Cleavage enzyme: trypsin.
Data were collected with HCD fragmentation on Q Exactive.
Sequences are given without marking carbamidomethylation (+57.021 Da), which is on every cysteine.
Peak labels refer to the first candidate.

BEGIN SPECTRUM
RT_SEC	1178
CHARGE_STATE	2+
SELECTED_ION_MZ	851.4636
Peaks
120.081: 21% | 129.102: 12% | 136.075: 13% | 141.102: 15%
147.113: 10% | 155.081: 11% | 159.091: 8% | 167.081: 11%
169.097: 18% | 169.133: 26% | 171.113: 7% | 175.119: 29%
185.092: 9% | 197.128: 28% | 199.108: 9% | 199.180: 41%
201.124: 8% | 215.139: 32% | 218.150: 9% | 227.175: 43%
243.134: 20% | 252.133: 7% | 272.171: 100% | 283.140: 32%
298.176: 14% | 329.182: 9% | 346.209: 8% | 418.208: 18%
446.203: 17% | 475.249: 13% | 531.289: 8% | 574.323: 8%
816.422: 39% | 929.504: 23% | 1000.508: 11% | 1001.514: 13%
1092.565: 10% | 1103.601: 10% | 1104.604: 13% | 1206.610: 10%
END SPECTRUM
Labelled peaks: 147.113 y1 +K | 218.150 y2 +A | 346.209 y3 +Q | 475.249 y4 +E | 574.323 y5 +V | 816.422 y8 +GNA | 929.504 y9 +I | 1092.565 y10 +Y | 1206.610 y11 +N | 227.175 b2 +LL | 129.102 y1-H2O | 201.124 y2-NH3 | 329.182 y3-NH3 | 199.180 a2 | 283.140 int. PAN | 446.203 int. PANY | 136.075 Y immonium
Possible peptides:
1. LLTPANYIGNAVEQAK, 0.99
Modifications: none; Calculated mass: 1700.9097 Da; Backbone bonds with an ion: 10 of 15; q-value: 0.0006; Precursor neutral mass: 1700.913 Da; Residues whose order the peaks leave open: T3-A5, G9-A11